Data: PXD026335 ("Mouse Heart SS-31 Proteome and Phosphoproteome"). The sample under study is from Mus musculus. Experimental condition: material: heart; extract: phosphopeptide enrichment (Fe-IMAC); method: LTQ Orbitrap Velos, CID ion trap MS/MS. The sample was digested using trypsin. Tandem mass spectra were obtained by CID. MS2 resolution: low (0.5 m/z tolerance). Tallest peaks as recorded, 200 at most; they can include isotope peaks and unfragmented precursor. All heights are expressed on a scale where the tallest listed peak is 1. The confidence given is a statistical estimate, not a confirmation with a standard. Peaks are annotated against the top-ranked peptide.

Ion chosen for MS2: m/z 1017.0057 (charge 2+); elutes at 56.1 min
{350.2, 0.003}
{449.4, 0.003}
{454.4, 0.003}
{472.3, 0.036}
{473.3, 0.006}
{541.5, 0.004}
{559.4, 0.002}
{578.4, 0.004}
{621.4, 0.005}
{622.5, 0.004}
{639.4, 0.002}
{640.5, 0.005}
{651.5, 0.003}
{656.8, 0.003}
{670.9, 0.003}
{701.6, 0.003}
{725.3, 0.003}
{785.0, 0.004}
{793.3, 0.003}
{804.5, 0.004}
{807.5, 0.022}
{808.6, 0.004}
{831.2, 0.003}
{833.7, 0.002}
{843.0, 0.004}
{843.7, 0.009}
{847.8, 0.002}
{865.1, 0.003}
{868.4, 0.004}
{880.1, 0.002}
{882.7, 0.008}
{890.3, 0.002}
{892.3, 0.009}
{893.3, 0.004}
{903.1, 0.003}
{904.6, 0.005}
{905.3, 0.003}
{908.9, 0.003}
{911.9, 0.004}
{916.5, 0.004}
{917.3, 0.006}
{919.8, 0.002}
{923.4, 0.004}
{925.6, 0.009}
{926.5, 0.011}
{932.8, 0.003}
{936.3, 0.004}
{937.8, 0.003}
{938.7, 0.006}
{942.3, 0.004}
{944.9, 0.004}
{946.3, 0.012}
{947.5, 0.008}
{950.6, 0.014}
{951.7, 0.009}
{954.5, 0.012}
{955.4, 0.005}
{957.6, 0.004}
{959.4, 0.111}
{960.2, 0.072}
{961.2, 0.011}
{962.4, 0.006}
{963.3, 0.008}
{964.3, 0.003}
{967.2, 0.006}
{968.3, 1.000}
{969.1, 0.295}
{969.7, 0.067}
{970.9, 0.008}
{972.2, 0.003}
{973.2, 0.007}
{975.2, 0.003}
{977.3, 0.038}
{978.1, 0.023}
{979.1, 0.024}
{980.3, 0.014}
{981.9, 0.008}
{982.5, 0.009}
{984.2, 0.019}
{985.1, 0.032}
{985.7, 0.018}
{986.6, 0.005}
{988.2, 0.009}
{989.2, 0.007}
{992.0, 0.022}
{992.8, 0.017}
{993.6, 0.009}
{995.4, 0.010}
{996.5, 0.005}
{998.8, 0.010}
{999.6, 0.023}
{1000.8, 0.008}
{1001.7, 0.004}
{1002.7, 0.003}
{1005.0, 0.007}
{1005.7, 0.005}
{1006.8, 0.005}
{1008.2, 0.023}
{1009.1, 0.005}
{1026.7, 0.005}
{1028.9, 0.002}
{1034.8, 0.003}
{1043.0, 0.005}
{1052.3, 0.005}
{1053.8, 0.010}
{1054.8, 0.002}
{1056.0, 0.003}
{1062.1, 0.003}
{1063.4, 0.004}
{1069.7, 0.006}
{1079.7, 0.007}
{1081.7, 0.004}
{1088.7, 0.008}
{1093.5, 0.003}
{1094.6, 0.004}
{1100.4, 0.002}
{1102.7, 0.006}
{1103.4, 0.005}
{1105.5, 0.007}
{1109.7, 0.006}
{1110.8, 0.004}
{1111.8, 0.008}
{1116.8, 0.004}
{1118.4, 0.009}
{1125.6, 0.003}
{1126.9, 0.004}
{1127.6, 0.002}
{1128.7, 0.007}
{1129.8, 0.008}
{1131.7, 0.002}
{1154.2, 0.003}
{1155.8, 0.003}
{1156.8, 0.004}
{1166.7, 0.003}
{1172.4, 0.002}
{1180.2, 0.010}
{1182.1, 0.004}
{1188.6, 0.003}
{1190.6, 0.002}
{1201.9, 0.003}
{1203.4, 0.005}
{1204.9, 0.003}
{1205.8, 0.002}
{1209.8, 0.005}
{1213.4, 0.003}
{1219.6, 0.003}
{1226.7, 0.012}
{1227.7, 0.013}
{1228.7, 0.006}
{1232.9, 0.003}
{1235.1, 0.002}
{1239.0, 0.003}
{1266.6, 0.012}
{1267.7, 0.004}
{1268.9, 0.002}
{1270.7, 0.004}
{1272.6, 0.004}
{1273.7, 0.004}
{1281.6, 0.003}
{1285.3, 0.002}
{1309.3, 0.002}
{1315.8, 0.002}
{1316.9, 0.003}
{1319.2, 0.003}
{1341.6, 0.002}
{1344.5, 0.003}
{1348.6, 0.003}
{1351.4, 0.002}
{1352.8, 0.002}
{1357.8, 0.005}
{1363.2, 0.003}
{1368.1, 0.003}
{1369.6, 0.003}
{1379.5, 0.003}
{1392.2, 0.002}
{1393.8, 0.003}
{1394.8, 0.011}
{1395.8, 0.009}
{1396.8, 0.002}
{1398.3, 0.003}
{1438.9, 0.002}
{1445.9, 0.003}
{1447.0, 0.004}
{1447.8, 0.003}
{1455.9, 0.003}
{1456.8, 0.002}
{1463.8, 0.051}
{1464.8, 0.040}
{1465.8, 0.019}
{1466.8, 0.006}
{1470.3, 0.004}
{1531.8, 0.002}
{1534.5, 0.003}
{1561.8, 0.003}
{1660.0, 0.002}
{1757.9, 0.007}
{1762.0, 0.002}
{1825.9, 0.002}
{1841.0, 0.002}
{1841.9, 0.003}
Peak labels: y4 at 472.3 | b7 at 807.5 | b13-H3PO4 at 1463.8 | p-H3PO4²⁺ at 968.3 | p-H2O²⁺ at 1008.2 | y4+i at 473.3 | b7+i at 808.6 | b13-H3PO4+i at 1464.8
First choice: LHVVENDFVGRQS[Phospho]PVTR (very likely, 90%)
Modified residues: phosphorylation on S13
Elemental formula: C85H138N27O29P
Precursor error: +3.8 ppm
Share of listed intensity explained: 42%
Bonds covered: 2 of 16
Source protein: Plakophilin-2 (Pkp2, Q9CQ73)
Location: 90-106
Protein's organism: Mus musculus
Order not shown by the fragments: L1-D7, F8-S13, P14-R17